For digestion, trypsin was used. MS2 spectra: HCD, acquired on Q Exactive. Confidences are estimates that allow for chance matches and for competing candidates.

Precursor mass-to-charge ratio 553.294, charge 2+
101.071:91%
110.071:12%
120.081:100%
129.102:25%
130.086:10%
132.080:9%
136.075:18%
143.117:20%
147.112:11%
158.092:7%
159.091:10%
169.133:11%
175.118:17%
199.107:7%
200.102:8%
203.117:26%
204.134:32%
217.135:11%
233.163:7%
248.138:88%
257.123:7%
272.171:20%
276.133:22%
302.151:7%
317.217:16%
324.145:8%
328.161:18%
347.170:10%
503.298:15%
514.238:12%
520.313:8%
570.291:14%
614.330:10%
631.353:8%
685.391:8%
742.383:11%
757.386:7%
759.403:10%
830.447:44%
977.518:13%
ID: [+57.0215]-AFAQQWLGK
Probability: 85%
Mods: carbamidomethylation on the N-terminus
Elemental formula: C52H76N14O13
Explained intensity: 72%
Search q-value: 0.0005
Measured neutral mass: 1104.573 Da
Peak labels:
m/z 101.071: a1
m/z 120.081: Imm-F
m/z 129.102: y1-H2O
m/z 130.086: y1-NH3
m/z 147.112: y1
m/z 159.091: Imm-W
m/z 200.102: int. AQ
m/z 204.134: y2
m/z 248.138: a2
m/z 257.123: int. QQ
m/z 276.133: b2
m/z 317.217: y3
m/z 328.161: int. AQQ
m/z 347.170: b3
m/z 503.298: y4
m/z 514.238: int. AQQW
m/z 614.330: y5-NH3
m/z 631.353: y5
m/z 742.383: y6-NH3
m/z 759.403: y6
m/z 830.447: y7
m/z 977.518: y8